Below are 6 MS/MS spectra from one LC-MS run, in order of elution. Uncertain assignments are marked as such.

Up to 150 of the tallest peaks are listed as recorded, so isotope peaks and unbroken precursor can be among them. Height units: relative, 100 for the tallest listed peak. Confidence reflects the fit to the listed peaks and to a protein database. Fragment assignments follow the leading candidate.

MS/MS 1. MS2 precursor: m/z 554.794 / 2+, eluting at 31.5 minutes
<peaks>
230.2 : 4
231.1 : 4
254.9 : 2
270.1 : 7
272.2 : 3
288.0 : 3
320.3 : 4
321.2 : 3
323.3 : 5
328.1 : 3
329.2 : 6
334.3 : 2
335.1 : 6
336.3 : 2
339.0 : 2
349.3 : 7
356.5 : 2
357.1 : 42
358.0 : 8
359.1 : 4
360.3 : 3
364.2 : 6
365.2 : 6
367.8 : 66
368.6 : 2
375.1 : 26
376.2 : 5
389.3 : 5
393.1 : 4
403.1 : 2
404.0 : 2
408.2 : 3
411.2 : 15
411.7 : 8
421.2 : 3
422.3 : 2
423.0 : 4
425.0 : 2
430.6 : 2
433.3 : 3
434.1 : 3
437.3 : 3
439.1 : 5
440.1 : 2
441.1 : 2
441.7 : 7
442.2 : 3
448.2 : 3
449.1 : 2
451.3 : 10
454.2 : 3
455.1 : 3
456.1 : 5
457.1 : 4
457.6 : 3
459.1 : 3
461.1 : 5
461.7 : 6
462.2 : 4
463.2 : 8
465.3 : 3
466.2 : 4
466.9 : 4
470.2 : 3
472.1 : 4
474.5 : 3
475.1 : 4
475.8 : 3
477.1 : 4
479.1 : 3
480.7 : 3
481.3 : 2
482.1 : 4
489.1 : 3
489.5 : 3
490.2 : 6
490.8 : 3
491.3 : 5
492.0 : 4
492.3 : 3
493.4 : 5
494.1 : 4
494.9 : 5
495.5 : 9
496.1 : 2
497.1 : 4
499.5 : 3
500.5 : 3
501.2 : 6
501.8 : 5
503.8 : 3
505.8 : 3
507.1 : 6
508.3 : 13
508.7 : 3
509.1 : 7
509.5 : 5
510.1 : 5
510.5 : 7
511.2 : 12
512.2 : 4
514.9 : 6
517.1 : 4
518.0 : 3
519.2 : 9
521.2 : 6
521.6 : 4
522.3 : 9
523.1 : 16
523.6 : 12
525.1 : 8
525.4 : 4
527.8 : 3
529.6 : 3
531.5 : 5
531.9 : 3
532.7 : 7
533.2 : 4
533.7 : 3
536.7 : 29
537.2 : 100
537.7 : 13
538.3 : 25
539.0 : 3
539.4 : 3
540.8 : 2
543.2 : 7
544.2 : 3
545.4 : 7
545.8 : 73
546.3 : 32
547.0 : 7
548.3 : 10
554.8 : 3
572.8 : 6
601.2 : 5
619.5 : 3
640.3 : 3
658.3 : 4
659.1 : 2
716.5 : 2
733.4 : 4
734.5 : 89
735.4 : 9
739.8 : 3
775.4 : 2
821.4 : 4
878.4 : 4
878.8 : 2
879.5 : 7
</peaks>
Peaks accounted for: no ion series assigned
Peptide matches: no reliable match

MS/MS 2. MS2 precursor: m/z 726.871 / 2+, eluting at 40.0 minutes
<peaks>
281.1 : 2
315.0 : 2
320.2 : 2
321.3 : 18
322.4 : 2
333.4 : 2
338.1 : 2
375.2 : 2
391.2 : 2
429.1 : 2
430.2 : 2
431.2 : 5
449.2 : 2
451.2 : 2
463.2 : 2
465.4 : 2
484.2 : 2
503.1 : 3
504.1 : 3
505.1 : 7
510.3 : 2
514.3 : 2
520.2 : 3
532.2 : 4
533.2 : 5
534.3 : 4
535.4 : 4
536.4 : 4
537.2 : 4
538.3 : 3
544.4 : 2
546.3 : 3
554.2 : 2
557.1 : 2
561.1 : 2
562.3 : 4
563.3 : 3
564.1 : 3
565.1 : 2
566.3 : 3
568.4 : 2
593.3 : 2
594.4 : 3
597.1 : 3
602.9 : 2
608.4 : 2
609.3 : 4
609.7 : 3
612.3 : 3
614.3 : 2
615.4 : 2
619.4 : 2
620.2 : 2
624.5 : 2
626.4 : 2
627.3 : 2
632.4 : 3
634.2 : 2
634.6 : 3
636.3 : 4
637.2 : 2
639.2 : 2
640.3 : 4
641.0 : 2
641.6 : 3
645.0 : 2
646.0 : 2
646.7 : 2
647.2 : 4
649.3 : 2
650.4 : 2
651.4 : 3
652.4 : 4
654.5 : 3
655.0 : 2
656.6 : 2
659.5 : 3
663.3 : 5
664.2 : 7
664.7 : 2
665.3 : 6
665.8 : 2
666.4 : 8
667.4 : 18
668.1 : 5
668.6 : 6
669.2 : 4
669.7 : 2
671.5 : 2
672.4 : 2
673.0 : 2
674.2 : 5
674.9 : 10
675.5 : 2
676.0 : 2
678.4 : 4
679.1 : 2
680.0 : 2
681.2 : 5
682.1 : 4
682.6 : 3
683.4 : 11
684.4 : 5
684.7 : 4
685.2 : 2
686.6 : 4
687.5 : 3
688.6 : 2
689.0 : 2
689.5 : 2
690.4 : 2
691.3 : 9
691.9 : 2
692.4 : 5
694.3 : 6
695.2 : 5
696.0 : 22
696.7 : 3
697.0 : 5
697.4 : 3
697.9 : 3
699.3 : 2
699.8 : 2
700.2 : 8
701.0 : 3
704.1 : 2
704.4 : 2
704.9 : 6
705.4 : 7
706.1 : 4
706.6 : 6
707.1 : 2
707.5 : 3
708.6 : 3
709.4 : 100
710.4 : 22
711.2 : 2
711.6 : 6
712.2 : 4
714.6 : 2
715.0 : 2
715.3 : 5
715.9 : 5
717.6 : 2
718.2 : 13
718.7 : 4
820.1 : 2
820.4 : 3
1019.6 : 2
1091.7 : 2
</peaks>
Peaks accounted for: no ion series assigned
Peptide matches: no confident match

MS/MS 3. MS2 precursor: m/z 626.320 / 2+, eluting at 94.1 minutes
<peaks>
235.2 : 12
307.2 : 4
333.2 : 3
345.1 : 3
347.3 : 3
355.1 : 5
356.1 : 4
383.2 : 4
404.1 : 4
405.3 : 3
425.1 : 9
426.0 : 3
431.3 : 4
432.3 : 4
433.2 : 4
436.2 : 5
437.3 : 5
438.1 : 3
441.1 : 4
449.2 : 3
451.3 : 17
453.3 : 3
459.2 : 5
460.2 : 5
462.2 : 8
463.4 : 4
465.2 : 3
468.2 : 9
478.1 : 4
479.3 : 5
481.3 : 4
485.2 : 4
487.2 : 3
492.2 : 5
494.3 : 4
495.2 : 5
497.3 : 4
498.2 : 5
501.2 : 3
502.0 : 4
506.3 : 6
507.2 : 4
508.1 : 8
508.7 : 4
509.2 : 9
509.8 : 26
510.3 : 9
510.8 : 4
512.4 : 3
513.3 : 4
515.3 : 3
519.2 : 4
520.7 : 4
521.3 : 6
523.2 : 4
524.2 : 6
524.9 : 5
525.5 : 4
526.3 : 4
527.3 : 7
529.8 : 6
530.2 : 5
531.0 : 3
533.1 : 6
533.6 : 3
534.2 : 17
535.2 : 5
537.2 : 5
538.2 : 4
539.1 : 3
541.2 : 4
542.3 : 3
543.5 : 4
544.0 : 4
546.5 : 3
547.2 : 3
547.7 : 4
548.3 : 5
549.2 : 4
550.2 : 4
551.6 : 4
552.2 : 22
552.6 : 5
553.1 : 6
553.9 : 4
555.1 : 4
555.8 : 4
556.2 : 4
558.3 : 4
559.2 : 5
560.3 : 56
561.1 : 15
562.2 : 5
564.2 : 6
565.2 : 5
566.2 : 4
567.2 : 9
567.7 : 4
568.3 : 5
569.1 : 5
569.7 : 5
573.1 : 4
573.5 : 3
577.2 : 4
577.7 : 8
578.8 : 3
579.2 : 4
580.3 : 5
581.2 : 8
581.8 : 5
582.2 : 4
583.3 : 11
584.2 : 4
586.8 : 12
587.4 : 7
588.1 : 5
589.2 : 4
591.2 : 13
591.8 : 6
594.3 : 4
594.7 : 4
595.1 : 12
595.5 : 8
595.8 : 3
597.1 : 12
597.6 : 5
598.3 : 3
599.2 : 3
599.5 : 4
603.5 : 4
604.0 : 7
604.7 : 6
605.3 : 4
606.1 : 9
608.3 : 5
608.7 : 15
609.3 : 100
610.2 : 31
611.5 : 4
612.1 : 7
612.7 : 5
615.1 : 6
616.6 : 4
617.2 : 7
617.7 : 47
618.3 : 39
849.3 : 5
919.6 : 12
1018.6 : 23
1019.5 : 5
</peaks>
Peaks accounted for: no ion series assigned
Peptide matches: no peptide assigned

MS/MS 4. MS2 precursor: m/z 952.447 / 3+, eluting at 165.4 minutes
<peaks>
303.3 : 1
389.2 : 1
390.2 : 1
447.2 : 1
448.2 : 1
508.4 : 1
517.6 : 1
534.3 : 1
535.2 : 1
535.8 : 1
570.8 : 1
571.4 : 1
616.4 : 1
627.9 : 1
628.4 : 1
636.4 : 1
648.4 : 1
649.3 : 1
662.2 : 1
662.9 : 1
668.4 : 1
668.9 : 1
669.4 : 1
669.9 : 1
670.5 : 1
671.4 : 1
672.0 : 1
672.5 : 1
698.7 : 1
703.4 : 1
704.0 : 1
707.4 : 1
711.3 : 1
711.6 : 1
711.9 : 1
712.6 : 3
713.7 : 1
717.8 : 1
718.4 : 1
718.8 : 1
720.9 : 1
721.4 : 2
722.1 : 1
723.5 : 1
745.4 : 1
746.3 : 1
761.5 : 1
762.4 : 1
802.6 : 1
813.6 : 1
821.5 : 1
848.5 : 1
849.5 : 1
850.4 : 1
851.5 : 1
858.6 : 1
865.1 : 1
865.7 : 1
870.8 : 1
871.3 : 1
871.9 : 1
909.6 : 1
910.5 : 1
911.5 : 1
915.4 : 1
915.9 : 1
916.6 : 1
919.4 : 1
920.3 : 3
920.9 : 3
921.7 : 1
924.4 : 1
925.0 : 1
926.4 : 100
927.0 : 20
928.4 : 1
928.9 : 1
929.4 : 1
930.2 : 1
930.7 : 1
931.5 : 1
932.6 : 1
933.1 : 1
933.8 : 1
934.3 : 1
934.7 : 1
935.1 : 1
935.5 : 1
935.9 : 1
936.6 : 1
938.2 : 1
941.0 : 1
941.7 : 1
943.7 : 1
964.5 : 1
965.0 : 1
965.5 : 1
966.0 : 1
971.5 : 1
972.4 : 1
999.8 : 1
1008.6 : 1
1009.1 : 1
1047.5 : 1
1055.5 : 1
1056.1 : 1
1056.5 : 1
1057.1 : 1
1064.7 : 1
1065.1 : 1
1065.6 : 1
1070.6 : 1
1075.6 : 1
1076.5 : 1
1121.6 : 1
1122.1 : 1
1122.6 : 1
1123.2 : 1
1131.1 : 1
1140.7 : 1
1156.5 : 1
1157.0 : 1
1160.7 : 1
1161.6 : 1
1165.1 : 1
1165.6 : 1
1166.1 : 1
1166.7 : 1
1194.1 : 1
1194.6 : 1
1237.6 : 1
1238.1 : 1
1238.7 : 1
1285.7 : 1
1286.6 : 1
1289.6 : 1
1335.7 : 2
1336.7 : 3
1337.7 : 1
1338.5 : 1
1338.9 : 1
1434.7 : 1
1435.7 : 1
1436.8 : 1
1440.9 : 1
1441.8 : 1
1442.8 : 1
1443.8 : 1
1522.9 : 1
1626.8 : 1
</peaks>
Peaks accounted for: no ion series assigned
Peptide matches: unidentified

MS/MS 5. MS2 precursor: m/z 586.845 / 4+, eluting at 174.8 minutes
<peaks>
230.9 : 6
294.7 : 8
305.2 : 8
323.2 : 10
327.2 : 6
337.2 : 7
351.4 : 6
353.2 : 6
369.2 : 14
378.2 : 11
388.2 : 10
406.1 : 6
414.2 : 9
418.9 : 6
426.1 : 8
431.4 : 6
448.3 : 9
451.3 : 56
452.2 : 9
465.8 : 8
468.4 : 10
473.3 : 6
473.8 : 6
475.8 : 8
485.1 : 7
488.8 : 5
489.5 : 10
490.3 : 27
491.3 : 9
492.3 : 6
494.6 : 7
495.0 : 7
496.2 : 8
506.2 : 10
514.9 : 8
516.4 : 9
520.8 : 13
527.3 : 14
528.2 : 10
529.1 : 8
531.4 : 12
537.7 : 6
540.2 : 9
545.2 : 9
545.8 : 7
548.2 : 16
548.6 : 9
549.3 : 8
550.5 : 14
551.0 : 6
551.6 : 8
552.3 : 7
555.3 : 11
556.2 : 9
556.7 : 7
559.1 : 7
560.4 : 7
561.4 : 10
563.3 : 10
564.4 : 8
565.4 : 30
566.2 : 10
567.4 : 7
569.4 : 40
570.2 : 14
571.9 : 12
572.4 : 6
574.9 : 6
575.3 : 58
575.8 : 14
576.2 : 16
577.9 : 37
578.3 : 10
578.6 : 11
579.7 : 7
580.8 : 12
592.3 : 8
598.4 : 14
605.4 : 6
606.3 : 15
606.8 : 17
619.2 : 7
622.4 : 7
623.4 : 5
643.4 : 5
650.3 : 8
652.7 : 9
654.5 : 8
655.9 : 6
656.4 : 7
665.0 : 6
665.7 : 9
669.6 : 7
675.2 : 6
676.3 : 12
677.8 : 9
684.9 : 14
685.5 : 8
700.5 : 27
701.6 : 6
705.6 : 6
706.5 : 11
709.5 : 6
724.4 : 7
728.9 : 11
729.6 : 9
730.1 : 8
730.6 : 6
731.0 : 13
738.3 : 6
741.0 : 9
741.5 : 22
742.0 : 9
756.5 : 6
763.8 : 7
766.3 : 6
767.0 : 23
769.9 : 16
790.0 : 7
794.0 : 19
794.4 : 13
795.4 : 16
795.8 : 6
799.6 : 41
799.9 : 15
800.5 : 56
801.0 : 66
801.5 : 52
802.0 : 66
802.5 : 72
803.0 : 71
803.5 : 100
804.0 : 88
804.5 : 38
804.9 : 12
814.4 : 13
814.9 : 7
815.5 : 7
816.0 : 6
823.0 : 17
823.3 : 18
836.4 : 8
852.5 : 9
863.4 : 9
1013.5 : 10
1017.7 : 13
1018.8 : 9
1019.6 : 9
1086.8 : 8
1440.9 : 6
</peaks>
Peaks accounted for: 451.3: y1, 452.2: y1 isotope, 488.8: y6++, 548.2: b2 or y2-NH3, 565.4: y2, 566.2: y2 isotope, 676.3: b3, 684.9: b6++
Peptide matches:
1. [+304.2071]-SRQEMK[+304.2071]NPISNK[+304.2071] (more likely than not, 80%)

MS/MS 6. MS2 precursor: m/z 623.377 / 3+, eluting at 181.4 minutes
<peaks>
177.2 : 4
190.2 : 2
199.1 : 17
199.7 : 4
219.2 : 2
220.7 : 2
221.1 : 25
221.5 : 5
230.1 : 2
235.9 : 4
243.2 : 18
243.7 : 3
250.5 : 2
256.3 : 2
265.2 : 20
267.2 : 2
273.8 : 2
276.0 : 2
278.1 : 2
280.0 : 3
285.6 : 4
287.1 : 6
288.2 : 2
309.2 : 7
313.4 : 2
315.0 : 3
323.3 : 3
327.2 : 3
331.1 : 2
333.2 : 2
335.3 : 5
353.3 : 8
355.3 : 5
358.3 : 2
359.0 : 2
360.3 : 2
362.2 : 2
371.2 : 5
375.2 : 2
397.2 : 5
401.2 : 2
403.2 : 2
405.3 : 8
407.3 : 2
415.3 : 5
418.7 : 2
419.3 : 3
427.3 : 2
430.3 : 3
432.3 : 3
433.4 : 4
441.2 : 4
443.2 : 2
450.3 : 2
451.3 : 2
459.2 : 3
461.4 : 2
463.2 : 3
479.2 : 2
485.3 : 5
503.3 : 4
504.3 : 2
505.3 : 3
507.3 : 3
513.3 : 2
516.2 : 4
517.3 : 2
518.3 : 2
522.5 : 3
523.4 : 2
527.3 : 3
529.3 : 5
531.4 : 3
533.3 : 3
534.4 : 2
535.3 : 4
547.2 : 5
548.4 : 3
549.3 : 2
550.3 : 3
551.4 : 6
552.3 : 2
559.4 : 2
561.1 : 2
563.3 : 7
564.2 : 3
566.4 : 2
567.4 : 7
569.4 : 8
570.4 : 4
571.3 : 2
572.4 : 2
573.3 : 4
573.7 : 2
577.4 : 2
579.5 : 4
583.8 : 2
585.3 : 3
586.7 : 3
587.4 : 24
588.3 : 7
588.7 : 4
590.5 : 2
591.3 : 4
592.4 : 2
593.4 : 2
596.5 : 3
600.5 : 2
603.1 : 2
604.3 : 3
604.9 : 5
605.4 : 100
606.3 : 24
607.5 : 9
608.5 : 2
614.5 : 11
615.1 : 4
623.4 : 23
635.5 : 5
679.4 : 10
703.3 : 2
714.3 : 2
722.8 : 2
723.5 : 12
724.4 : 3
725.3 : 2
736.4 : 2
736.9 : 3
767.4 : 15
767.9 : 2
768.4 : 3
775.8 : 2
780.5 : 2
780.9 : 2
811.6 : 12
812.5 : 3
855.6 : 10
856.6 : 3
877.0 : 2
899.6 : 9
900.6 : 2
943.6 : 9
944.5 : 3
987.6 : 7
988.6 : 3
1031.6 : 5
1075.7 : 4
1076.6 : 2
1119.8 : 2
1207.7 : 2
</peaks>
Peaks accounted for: no ion series assigned
Peptide matches: unknown

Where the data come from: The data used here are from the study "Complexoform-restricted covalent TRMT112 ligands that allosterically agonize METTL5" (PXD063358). Organism: Homo sapiens. Chemical proteomic (activity-based protein profiling) study of bicyclopyrrolidine acrylamide stereoprobes to find proteins they engage stereoselectively in human cancer cells, leading to a TRMT112 ligand that acts only in the METTL5 complex. These runs are fractions of one TMT multiplex from protein-directed ABPP in Ramos cells pretreated with non-alkyne competitors or DMSO and then with stereomatched alkyne probes. Sample conditions: strain: Ramos; material: cells; extract: streptavidin enrichment of probe-labelled proteins (protein-directed ABPP); method: TMT multiplex, MS3, Orbitrap; multiplexed conditions: DMSO or competitors FWG-1A, FWG-1B, FWG-2A, FWG-2B (50 µM, 3 h) followed by alkyne probes FWG-3A, FWG-3B, FWG-4A, FWG-4B (10 µM, 1 h); fraction: 02. enzyme=trypsin. The peptide ions were fragmented by CID. Fragment m/z values are accurate only to about 0.5.